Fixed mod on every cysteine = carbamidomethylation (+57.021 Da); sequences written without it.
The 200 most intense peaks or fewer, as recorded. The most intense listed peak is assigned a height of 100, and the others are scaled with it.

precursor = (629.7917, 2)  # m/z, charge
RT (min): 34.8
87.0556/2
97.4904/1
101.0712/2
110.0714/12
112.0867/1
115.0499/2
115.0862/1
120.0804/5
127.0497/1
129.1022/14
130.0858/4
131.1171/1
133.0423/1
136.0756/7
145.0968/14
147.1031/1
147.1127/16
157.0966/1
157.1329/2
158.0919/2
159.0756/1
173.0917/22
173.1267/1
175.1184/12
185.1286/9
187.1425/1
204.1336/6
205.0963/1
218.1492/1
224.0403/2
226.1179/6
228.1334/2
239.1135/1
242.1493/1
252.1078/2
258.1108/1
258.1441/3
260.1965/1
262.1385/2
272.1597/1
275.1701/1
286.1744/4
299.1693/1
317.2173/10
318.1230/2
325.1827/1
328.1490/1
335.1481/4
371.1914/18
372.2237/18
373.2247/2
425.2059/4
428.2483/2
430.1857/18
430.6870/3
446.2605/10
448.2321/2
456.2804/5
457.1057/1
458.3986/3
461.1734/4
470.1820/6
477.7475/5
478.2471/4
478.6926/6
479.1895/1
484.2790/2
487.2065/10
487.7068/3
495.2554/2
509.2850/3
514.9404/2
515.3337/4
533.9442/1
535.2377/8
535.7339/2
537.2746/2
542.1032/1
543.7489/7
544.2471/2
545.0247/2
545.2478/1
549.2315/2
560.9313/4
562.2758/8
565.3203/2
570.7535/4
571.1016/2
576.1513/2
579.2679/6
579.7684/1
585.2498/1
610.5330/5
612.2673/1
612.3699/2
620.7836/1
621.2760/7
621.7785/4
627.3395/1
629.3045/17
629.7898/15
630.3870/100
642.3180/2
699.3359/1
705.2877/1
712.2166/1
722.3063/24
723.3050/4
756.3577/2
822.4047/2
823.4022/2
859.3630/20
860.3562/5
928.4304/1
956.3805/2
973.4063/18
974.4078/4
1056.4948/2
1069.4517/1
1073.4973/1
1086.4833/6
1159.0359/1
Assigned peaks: immonium N 87.06, immonium H 110.07, immonium R-NH3 112.09, immonium C(cam) 133.04, a2 145.10, AL-CO internal 157.13, y1-NH3 158.09, b2 173.09, y1 175.12, AL internal 185.13, LN internal 228.13, NH internal 252.11, b3 286.17, ALN internal 299.17, y2-NH3 318.12, y2 335.15, y6++ 430.19, y6++ iso1 430.69, y3 448.23, y7-NH3++ 478.69, y7-NH3++ iso1 479.19, y7++ 487.21, y7++ iso1 487.71, a5 509.29, y8-NH3++ 535.24, b5 537.27, y8++ 543.75, y8++ iso1 544.25, y4 562.28, y9-NH3++ 570.75, y9++ 579.27, y9++ iso1 579.77, parent-H2O++ 620.78, parent-NH3++ 621.28, parent-NH3++ iso1 621.78, parent++ 629.79, y5 722.31, y5 iso1 723.31, y6 859.36, y7-NH3 956.38, y7 973.41, y7 iso1 974.41, y8 1086.48
Call: TALNHCNLCR (confidence 99%)
Molecular formula: C49H83N19O16S2
Monoisotopic mass: 1257.5707 Da
Error: -1.4 ppm
Neutral mass: 1257.569 Da

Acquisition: Source species: Mus musculus. Sample details: strain: Pkd1 flox/flox; Pax8rtTA; TetOCre; material: primary kidney cell culture; extract: anti-Anks3 immunoprecipitate, 75 kDa gel band. Protease for the digest: trypsin. Instrument: Q Exactive Plus.